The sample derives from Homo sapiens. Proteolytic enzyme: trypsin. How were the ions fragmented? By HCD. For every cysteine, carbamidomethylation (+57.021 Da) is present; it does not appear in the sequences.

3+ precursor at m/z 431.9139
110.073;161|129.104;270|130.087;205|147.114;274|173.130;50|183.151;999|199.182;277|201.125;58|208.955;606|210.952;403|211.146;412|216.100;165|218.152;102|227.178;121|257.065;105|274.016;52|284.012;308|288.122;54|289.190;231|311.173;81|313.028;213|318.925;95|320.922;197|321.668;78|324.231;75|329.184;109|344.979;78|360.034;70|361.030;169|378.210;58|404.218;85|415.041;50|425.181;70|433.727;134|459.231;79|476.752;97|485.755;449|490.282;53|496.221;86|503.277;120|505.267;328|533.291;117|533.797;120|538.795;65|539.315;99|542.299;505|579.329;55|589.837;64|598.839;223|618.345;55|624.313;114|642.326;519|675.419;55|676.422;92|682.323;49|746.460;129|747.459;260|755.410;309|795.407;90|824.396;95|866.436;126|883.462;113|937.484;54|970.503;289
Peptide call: PLLSQIHTDAAK
Match probability: 99%
Modified residues: none
Molecular formula: C57H96N16O18
Precursor error: +8.5 ppm
Backbone bonds with an ion: 10 of 11
Protein's organism: Homo sapiens
Measured neutral mass: 1292.720 Da
Fragment annotation:
* 110.07 = H immonium
* 129.10 = y1-H2O
* 130.09 = y1-NH3
* 147.11 = y1
* 183.15 = a2
* 199.18 = internal LL-CO
* 201.13 = y2-NH3
* 211.15 = b2
* 216.10 = internal SQ
* 218.15 = y2
* 227.18 = internal LL
* 288.12 = internal TDA
* 289.19 = y3
* 311.17 = internal LSQ-H2O
* 321.67 = y6^2+
* 324.23 = b3
* 329.18 = internal LSQ
* 378.21 = y7^2+
* 404.22 = y4
* 425.18 = internal HTDA
* 433.73 = y8-NH3^2+
* 476.75 = y9-H2O^2+
* 485.76 = y9^2+
* 503.28 = b9^2+
* 505.27 = y5
* 533.29 = y10-H2O^2+
* 533.80 = y10-H2O^2+ iso1
* 538.80 = b10^2+
* 542.30 = y10^2+
* 589.84 = y11-H2O^2+
* 598.84 = y11^2+
* 624.31 = y6-H2O
* 642.33 = y6
* 755.41 = y7
* 866.44 = y8-NH3
* 970.50 = y9